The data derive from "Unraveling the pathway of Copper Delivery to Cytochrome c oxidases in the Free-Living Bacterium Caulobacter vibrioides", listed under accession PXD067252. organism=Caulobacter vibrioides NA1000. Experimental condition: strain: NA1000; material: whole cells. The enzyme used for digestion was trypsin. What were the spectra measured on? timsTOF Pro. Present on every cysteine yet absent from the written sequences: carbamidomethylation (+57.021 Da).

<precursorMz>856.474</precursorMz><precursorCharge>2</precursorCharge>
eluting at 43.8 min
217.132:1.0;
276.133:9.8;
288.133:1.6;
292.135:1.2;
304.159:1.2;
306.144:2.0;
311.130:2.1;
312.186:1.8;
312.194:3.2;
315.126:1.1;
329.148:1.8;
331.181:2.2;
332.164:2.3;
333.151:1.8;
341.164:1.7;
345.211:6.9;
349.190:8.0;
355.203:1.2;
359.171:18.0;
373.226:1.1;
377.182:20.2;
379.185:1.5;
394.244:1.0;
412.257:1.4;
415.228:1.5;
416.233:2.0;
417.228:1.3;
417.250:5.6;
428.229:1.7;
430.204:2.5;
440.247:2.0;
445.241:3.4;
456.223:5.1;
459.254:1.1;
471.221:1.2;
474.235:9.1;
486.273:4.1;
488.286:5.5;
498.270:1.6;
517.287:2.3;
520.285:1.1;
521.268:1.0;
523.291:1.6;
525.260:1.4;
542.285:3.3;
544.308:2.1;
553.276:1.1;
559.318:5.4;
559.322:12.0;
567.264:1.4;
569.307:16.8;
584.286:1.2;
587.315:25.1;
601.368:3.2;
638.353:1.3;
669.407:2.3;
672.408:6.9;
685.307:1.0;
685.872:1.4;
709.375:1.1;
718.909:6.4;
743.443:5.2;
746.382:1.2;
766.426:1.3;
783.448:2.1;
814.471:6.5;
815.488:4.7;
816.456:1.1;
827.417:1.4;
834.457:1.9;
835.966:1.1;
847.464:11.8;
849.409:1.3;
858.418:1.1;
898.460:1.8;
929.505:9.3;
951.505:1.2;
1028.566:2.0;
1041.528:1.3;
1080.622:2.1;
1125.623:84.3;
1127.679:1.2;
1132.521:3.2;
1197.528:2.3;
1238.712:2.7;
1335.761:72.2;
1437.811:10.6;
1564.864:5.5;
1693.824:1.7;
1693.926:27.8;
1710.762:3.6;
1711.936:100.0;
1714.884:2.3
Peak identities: 304.16 -> y2, 417.25 -> y3, 488.29 -> y4, 601.37 -> y5, 672.41 -> y6, 743.44 -> y7, 814.47 -> y8, 929.51 -> y9, 1028.57 -> y10, 1125.62 -> y11, 1238.71 -> y12, 1335.76 -> y13, 718.91 -> y14(2+), 1564.86 -> y16, 276.13 -> b3, 377.18 -> b4, 474.24 -> b5, 587.32 -> b6, 783.45 -> b8, 898.46 -> b9, 359.17 -> b4-H2O, 456.22 -> b5-H2O, 569.31 -> b6-H2O, 951.51 -> b10-H2O, 349.19 -> a4, 559.32 -> a6, 847.46 -> precursor-H2O(2+), 1711.94 -> precursor, 312.19 -> internal TPL, 329.15 -> internal DAAA
Putative peptide: FGATPLPVDAAALAIER
Estimated probability: 0.99
Mods: none; Elemental formula: C78H126N20O23; Calculated mass: 1710.9305 Da; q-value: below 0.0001; Source protein: 3-deoxy-D-manno-octulosonic acid transferase (CCNA_00304, A0A0H3C6H2); Organism: Caulobacter vibrioides; Observed mass: 1710.933 Da